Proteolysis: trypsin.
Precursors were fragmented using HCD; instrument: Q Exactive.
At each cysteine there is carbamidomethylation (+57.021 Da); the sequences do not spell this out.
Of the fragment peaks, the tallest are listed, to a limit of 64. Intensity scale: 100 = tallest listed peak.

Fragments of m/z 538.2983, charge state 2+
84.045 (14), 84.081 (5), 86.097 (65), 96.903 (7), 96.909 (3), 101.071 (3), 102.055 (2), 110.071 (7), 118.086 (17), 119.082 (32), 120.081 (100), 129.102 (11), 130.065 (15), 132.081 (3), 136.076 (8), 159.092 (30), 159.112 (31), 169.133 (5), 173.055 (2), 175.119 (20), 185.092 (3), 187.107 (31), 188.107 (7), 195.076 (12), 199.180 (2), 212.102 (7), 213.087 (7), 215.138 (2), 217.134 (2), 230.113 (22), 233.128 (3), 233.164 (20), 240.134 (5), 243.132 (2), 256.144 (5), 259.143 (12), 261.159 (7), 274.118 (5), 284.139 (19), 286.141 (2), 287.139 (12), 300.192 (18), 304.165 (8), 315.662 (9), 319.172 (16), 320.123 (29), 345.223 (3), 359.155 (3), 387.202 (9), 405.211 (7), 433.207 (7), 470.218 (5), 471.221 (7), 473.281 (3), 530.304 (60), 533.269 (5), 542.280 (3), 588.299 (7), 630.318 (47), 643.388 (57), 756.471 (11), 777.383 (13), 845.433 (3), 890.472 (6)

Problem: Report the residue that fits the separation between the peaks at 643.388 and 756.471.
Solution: gap=113.083; residue=leucine or isoleucine (L/I); residue mass=113.084

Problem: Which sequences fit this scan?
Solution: GDFILGQAVR
Confidence: 99%
Runners-up: -

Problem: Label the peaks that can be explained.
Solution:
mz,ion
84.045,imm(Q-NH3)
86.097,imm(L/I)
101.071,imm(Q)
120.081,imm(F)
173.055,b(2)+
175.119,y(1)+
320.123,b(3)+
345.223,y(3)+
405.211,a(4)+
433.207,b(4)+
473.281,y(4)+
530.304,y(5)+
643.388,y(6)+
756.471,y(7)+
Apparently also in the isolation window: SVLFPVDGSR [z=2] - b(2)+ 187.107, b(3)+ 300.192, y(3)+ 319.172, y(5)+ 533.269, y(6)+ 630.318, y(7)+ 777.383, y(8)+ 890.472